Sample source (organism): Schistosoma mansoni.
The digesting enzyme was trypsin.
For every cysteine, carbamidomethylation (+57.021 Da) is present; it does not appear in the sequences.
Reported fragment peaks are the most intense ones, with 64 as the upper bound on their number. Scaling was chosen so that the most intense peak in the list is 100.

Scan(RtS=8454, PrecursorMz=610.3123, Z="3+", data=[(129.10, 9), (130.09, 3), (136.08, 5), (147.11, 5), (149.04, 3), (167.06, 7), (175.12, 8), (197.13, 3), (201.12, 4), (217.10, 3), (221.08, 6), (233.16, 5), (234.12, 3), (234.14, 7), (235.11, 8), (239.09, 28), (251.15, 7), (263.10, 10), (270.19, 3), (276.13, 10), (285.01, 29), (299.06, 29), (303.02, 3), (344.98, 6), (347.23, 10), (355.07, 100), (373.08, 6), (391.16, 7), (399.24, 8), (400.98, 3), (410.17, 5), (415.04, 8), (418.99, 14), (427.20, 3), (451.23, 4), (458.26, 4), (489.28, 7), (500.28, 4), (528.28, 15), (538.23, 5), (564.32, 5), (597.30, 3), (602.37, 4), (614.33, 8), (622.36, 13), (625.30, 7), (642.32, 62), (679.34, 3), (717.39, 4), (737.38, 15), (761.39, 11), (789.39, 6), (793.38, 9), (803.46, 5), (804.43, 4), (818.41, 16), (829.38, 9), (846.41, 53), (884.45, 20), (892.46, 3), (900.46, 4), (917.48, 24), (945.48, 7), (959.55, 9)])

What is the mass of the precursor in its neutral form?
The value is 1827.915 Da, the product of (m/z − 1.00728) and 3.

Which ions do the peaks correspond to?
m/z 147.11: y1
m/z 234.14: y2
m/z 347.23: y3
m/z 622.36: y5
m/z 737.38: y6
m/z 884.45: y7
m/z 270.19: b2
m/z 399.24: b3
m/z 528.28: b4
m/z 642.32: b5
m/z 789.39: b6
m/z 846.41: b7
m/z 945.48: b8
m/z 129.10: y1-H2O
m/z 130.09: y1-NH3
m/z 458.26: y4-NH3
m/z 625.30: b5-NH3
m/z 829.38: b7-NH3
m/z 500.28: a4
m/z 761.39: a6
m/z 818.41: a7
m/z 917.48: a8
m/z 391.16: int(ENF)
m/z 410.17: int(FDF)
m/z 538.23: int(FDFQ)

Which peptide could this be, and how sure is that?
#1 RIEENFGVFDFQLSK (prob. 0.99)

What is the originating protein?
Aldo-keto reductase, putative (G4LXS0), residues 263 to 277.

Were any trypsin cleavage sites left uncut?
1 in total, after R1.

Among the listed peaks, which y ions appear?
y1, y2, y3, y5, y6 and y7.